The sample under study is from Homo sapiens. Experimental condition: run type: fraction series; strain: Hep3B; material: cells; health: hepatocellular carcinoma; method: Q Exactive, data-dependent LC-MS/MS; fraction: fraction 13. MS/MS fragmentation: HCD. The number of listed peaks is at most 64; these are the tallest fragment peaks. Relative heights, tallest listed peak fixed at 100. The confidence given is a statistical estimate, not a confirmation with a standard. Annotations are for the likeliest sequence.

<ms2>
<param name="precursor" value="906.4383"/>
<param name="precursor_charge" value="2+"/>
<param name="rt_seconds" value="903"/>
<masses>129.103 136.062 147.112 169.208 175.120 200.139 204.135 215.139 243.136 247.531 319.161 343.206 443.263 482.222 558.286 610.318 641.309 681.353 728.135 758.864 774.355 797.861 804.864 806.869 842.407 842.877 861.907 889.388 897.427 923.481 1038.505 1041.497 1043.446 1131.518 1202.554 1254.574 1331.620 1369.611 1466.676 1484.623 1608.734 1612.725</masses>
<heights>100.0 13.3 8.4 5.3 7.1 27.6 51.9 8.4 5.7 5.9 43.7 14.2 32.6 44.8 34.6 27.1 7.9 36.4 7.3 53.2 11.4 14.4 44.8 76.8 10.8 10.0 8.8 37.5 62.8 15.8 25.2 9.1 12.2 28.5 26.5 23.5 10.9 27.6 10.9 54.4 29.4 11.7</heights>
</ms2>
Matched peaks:
- 129.103: y1-H2O
- 147.112: y1
- 200.139: b2
- 204.135: y2
- 319.161: y3
- 443.263: b4
- 482.222: y4
- 558.286: b5
- 610.318: y5
- 681.353: y6
- 774.355: b7
- 797.861: y14-H2O^2
- 804.864: b14^2
- 806.869: y14^2
- 861.907: y15-H2O^2
- 889.388: b8
- 897.427: prec-H2O^2
- 923.481: y8
- 1038.505: y9
- 1131.518: b10
- 1202.554: b11
- 1254.574: y11
- 1369.611: y12
- 1484.623: y13
- 1608.734: b14
- 1612.725: y14
Shortlist:
  AKKDDTDDEIAKYDGK, almost certain, 99%
PTMs: none
Formula: C76H122N20O31
Calculated monoisotopic mass: 1810.8585 Da
Bond coverage: 12 of 15
Protein's organism: Homo sapiens
Neutral mass: 1810.862 Da